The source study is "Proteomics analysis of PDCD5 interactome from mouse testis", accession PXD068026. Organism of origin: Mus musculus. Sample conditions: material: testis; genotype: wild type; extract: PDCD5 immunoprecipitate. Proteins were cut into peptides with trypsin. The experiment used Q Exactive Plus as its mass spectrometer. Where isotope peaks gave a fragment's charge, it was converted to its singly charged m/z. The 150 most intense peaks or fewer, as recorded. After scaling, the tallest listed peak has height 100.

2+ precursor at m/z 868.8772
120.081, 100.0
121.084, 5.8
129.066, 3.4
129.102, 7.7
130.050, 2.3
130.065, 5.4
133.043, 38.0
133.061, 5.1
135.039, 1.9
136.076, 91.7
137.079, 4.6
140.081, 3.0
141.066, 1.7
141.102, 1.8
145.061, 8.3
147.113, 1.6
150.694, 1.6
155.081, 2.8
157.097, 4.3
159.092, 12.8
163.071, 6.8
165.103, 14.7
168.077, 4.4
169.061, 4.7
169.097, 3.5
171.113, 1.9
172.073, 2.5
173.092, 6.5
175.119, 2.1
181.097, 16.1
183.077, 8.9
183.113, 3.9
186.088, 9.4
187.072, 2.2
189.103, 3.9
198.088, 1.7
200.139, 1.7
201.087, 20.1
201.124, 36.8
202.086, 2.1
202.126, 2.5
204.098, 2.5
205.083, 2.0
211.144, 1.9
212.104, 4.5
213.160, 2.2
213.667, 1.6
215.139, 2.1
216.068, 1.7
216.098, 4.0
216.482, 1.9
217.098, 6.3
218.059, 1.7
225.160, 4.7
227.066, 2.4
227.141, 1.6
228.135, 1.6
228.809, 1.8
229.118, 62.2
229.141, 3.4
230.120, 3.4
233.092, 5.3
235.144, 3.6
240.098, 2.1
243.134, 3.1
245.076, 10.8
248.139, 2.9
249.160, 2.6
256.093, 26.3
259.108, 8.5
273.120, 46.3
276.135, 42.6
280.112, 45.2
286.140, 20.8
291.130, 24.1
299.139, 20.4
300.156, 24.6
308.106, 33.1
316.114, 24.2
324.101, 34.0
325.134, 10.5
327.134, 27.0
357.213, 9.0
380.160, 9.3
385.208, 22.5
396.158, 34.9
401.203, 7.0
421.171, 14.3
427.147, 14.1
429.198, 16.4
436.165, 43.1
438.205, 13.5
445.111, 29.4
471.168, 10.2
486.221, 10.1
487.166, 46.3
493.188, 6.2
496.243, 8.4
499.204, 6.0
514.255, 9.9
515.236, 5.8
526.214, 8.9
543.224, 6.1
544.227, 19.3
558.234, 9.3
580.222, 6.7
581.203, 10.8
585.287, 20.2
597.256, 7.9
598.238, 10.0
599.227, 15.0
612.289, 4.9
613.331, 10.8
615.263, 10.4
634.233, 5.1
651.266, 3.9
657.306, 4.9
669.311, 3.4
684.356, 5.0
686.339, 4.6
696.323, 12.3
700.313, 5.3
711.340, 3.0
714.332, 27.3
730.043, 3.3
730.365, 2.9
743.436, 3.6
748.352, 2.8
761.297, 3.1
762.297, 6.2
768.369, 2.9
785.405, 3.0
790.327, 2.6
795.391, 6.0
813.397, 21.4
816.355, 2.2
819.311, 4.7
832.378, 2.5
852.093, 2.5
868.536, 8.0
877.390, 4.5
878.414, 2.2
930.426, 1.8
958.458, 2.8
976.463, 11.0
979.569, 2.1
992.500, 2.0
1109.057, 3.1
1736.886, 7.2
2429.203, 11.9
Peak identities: y2 (163.071), y3 (291.130), y4 (438.205), y5 (598.238), y6 (761.297), b2 (229.118), b3 (300.156), b4 (429.198), b5 (544.227), b6 (657.306), b7 (714.332), b8 (813.397), b9 (976.463), y2-H2O (145.061), y3-H2O (273.120), y4-NH3 (421.171), y5-H2O (580.222), y5-NH3 (581.203), b5-H2O (526.214), b7-H2O (696.323), b8-H2O (795.391), b9-H2O (958.458), a2 (201.124), a4 (401.203), a7 (686.339), a8 (785.405), int(DLG) (286.140), int(AED) (316.114), int(DLGV) (385.208), int(C(+57.02)FQ) (436.165), int(YC(+57.02)F) (471.168), int(YYC(+57.02)) (487.166), int(C(+57.02)FQG) (493.188), int(YC(+57.02)FQ) (599.227), int(YYC(+57.02)F) (634.233), immonium F (120.081), immonium C(cam) (133.043), immonium Y (136.076), immonium F M+1 (121.084), immonium Y M+1 (137.079), a2 M+1 (202.126), b2 M+1 (230.120)
Sequences that fit:
1. VEAEDLGVYYC(+57.02)FQGS [almost certain]
Monoisotopic mass: 1735.7400 Da; Matched intensity: 52%; Order not fixed by the main ion series: V1-E2, G14-S15